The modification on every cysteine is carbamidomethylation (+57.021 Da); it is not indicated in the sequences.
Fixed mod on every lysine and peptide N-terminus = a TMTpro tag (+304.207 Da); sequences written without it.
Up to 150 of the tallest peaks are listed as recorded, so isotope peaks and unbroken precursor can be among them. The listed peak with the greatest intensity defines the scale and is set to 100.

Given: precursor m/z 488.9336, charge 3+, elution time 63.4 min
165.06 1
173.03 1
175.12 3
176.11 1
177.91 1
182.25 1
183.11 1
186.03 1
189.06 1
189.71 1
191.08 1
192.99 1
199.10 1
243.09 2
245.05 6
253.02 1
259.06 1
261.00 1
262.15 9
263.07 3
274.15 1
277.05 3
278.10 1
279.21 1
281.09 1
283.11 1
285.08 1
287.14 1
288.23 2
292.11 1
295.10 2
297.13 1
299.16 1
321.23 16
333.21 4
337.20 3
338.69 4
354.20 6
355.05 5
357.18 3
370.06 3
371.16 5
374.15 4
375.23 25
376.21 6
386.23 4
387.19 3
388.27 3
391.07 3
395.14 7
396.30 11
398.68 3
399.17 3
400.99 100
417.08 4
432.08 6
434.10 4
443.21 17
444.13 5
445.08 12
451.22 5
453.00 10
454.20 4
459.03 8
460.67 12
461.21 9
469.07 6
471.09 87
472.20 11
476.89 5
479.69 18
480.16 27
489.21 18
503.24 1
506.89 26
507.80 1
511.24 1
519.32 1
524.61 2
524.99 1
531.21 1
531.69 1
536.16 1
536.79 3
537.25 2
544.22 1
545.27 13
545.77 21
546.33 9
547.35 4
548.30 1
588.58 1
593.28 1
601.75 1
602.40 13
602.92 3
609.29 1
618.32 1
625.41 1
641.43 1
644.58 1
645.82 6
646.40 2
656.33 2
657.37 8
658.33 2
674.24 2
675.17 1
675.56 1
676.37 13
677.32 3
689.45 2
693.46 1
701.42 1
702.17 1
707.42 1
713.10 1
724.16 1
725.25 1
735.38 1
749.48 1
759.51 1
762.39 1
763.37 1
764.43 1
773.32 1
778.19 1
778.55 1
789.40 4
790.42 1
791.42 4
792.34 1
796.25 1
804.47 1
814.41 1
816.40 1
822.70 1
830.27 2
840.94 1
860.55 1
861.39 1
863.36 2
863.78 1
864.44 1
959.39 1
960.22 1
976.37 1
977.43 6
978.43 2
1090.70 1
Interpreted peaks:
m/z 175.12: y1
m/z 262.15: y2
m/z 375.23: y3
m/z 545.27: y5
m/z 789.40: y7
m/z 395.14: y7 2+
m/z 676.37: b3
m/z 791.42: b4
m/z 396.30: b4 2+
m/z 460.67: b5 2+
m/z 977.43: b6
m/z 545.77: b7 2+
m/z 602.40: b8 2+
m/z 645.82: b9 2+
m/z 357.18: y3-H2O
m/z 656.33: y6-H2O
m/z 657.37: y6-NH3
m/z 480.16: b6-H2O 2+
m/z 536.79: b7-H2O 2+
m/z 376.21: y3 M+1
m/z 677.32: b3 M+1
m/z 790.42: y7 M+1
m/z 792.34: b4 M+1
m/z 978.43: b6 M+1
Peptide call: ELEDEGLISR (prob. 99%)
Modified residues: only the fixed ones
Precursor error: -0.2 ppm
Explained intensity: 27%
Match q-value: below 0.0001
Protein: Putative GntR-family transcriptional regulator (KY5_1582, A0A291Q4A7)
Residues: 63-72
Observed mass: 1463.779 Da

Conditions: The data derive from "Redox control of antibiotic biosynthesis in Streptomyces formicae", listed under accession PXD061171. Sample origin: Streptomyces formicae. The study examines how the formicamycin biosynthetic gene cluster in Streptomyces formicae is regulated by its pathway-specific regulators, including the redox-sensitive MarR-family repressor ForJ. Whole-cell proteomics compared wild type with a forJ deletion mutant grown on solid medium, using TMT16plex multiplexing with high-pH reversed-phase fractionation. Protease for the digest: trypsin. Acquisition details: instrument Orbitrap Eclipse, fragmentation CID. Fragments were measured at unit resolution, so match them within 0.5 m/z.